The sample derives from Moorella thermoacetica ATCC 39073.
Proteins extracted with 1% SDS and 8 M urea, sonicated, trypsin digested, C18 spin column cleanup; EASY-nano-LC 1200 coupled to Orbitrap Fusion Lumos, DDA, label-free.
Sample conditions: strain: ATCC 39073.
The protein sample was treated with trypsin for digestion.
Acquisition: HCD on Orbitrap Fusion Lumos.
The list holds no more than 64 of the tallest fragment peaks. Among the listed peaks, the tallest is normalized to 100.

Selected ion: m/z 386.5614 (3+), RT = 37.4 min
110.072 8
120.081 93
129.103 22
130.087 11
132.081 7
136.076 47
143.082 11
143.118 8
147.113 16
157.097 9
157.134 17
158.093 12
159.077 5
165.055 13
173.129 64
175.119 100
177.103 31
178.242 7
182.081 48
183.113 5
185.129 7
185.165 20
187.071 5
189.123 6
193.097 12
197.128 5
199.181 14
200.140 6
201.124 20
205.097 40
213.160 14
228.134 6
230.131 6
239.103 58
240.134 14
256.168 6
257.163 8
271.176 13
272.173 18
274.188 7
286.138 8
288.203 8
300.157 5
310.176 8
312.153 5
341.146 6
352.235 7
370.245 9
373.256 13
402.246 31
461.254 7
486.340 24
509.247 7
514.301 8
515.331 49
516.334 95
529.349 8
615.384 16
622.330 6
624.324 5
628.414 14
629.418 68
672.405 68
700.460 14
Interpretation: LSGHNILLYK
Posterior probability: 99%
Next best: -
Molecular formula: C54H88N14O14
Share of listed intensity explained: 17%
Bonds covered: 5 of 9
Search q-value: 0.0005
Residues whose order the peaks leave open: L1-S2, G3-N5
Explained peaks:
110.072 8 Imm-H
120.081 93 none
129.103 22 y1-H2O
130.087 11 y1-NH3
132.081 7 none
136.076 47 Imm-Y
143.082 11 none
143.118 8 none
147.113 16 y1
157.097 9 none
157.134 17 none
158.093 12 none
159.077 5 none
165.055 13 none
173.129 64 a2
175.119 100 none
177.103 31 none
178.242 7 none
182.081 48 none
183.113 5 b2-H2O
185.129 7 none
185.165 20 none
187.071 5 none
189.123 6 none
193.097 12 none
197.128 5 none
199.181 14 none
200.140 6 none
201.124 20 b2
205.097 40 none
213.160 14 none
228.134 6 none
230.131 6 none
239.103 58 none
240.134 14 b3-H2O
256.168 6 none
257.163 8 none
271.176 13 none
272.173 18 none
274.188 7 none
286.138 8 none
288.203 8 none
300.157 5 none
310.176 8 y2
312.153 5 none
341.146 6 none
352.235 7 none
370.245 9 none
373.256 13 none
402.246 31 none
461.254 7 none
486.340 24 none
509.247 7 b5
514.301 8 none
515.331 49 none
516.334 95 none
529.349 8 none
615.384 16 none
622.330 6 b6
624.324 5 none
628.414 14 none
629.418 68 none
672.405 68 none
700.460 14 none